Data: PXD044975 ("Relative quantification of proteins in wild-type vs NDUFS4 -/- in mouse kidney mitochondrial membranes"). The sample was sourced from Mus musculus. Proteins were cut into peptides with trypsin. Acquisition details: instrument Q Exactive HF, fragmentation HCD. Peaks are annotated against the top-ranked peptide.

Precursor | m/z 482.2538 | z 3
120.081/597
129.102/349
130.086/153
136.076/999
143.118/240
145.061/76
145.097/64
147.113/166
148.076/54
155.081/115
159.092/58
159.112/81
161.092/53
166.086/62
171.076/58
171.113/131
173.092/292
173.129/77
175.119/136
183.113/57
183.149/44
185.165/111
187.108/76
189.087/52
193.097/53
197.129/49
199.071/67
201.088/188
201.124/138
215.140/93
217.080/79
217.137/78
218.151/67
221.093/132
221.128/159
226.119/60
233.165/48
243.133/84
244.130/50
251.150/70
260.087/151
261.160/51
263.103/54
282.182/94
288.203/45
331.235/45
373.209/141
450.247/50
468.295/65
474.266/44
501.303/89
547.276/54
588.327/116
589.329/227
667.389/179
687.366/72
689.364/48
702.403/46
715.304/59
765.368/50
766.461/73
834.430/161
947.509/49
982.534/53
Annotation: y1-H2O = 129.102 | y1-NH3 = 130.086 | immonium Y = 136.076 | y1 = 147.113 | a2 = 193.097 | y2-NH3 = 201.124 | y2 = 218.151 | b2 = 221.093 | y3 = 331.235 | int(AQHL) = 450.247 | y4 = 468.295 | y6 = 667.389 | y7 = 766.461 | y9 = 982.534
Call: YGLESEVAQHLAK
Conf.: 0.99
Molecular formula: C64H101N17O21
Explained intensity: 33%
Protein: Glycerol-3-phosphate dehydrogenase, mitochondrial (Gpd2, Q64521)
Residues: 487-499
Protein's organism: Mus musculus
Observed mass: 1443.740 Da
Specificity: one end was not made by the enzyme
Order taken from the database: Y1-G2, L3-E4, S5-E6, A8-Q9